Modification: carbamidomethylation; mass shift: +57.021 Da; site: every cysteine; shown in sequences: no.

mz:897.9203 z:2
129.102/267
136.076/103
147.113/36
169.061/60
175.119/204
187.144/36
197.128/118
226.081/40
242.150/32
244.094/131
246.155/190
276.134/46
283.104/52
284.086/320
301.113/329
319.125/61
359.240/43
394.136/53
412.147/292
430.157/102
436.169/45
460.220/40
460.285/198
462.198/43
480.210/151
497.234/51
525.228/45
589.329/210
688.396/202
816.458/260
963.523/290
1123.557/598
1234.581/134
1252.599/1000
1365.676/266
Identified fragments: b2-H2O at 169.061; y1 at 175.119; int(QI) at 242.150; int(DQ) at 244.094; y2 at 246.155; int(FQ) at 276.134; b3-H2O at 284.086; int(GDQ) at 301.113; y3 at 359.240; b4-H2O at 412.147; b4 at 430.157; y4 at 460.285; b5-H2O at 525.228; y5 at 589.329; y6 at 688.396; y7 at 816.458; y8 at 963.523; y9 at 1123.557; y10-H2O at 1234.581; y10 at 1252.599; y11 at 1365.676
Assignment: EGDQIECFQVETIAR (very strong, 99%)
Molecular formula: C75H119N21O28S; Theoretical neutral mass: 1793.8254 Da; Share of listed intensity explained: 82%; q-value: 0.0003; Observed mass: 1793.826 Da

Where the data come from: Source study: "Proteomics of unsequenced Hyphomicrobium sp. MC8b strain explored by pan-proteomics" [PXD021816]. This one is from Hyphomicrobium sp. MC8b. Cell pellets lysed in LDS buffer with bead beating; short SDS-PAGE, single gel band in-gel trypsin digestion; nanoLC C18 90-min gradient on Q Exactive HF, Top20 data-dependent HCD, label-free quantification. Sample details: strain: MC8b; material: cells; medium: mineral minimal medium; time: exponential phase; genome: PRJEB40967. The peptides come from proteins digested with trypsin. Run on Q Exactive HF.